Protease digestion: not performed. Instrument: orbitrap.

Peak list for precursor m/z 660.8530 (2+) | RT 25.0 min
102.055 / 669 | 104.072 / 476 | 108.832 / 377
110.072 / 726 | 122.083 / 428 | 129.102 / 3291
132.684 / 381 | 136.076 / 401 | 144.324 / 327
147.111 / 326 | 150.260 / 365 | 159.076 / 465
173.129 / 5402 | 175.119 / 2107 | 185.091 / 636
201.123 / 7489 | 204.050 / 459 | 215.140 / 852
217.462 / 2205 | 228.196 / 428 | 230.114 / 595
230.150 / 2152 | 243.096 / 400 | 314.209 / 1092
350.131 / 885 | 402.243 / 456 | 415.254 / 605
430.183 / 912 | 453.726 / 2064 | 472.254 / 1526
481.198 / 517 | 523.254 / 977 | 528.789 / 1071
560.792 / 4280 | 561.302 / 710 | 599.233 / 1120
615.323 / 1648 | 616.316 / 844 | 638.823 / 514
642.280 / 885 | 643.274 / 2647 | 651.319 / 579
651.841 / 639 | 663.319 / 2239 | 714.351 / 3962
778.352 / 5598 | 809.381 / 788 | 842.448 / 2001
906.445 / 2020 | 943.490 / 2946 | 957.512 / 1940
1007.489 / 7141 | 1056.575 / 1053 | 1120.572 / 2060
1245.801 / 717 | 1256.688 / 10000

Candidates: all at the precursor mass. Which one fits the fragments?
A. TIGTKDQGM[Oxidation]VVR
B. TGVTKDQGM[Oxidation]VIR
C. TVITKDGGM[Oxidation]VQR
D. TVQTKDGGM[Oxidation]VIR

C (TVITKDGGM[Oxidation]VQR). Matched ions (b and y): 2 for A, 2 for B, 12 for C and 4 for D.

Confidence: 0.99
Peak annotations: b2 at 201.12, y9 at 1007.49, y7 at 778.35, a2 at 173.13, y10^2 at 560.79, y7-CH4SO at 714.35, y9-CH4SO at 943.49, y6 at 663.32, int(TK) at 230.15, y1 at 175.12, y8^2 at 453.73, y10 at 1120.57, y8 at 906.45, y8-CH4SO at 842.45, b3 at 314.21, y10-CH4SO^2 at 528.79, y10-CH4SO at 1056.58, int(IT) at 215.14, precursor-H2O^2 at 651.84, b4 at 415.25, y3 at 402.24